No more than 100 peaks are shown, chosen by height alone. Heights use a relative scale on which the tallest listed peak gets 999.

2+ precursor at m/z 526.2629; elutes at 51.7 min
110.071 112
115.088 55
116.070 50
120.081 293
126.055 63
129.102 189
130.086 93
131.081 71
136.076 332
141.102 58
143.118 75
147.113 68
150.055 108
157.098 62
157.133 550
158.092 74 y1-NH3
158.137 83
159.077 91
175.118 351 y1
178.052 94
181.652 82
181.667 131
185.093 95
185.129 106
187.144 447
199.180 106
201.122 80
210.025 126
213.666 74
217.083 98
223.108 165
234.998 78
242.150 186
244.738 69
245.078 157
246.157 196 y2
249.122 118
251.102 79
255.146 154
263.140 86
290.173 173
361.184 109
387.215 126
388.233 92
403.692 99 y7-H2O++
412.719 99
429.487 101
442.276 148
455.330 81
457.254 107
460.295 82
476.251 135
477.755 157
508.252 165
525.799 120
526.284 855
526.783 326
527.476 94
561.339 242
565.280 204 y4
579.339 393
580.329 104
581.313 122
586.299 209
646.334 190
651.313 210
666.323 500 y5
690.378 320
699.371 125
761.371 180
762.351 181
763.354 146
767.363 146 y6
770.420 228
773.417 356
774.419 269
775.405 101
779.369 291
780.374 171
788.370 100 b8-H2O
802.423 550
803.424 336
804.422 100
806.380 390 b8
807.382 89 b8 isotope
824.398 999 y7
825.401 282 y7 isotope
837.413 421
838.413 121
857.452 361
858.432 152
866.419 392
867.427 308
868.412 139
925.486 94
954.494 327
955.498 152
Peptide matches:
  GGIGTTW(+3.99)EAR - 0.80

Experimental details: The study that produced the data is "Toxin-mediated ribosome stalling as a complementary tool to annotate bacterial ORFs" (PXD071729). Species: Mycobacterium tuberculosis H37Rv. The digesting enzyme was trypsin. Data were collected on Orbitrap Eclipse.